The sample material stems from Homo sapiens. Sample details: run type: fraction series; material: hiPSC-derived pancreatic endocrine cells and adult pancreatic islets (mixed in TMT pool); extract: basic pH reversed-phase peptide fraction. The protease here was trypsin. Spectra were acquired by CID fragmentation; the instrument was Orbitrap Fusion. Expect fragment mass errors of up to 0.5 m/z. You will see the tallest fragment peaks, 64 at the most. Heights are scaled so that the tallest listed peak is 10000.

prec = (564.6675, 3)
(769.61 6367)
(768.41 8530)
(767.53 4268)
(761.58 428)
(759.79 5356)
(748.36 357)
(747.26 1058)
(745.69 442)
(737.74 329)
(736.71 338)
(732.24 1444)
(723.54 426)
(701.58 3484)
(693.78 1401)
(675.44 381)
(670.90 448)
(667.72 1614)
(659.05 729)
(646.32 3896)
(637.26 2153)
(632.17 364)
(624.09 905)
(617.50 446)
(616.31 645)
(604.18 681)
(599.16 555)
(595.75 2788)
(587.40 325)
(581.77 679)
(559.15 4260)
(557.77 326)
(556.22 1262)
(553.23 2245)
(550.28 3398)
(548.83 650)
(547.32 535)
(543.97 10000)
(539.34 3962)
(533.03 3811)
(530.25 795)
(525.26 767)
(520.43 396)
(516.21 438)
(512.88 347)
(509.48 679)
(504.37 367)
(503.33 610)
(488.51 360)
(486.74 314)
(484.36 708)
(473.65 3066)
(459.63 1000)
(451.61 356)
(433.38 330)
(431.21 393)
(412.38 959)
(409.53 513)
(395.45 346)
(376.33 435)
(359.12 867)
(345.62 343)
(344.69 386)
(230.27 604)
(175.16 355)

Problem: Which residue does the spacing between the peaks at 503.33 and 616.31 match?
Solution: The peaks are 112.98 apart, matching leucine or isoleucine (L/I) with residue mass 113.08.

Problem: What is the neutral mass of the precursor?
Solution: 1690.981 Da, the result of (m/z minus 1.00728) times 3.

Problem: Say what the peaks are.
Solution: 175.16 (y1), 503.33 (y4), 616.31 (y5), 747.26 (y6), 667.72 (y9++), 359.12 (b1), 473.65 (b4++), 595.75 (b6++), 646.32 (b7++), 759.79 (b9++), 637.26 (b7-H2O++ or b7-NH3++), 693.78 (b8-H2O++ or b8-NH3++), 748.36 (y6 13C)

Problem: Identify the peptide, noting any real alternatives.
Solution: (+229.16)-EK(+229.16)TQMITINR, probability 0.99

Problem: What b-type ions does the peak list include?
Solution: b1, b4, b6, b7 and b9.

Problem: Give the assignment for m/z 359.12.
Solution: m/z 359.12, ion b1, the first residue (E), charge 1+.

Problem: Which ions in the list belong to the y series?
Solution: y1, y4, y5, y6 and y9.

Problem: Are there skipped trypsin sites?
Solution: 1 found, after K2.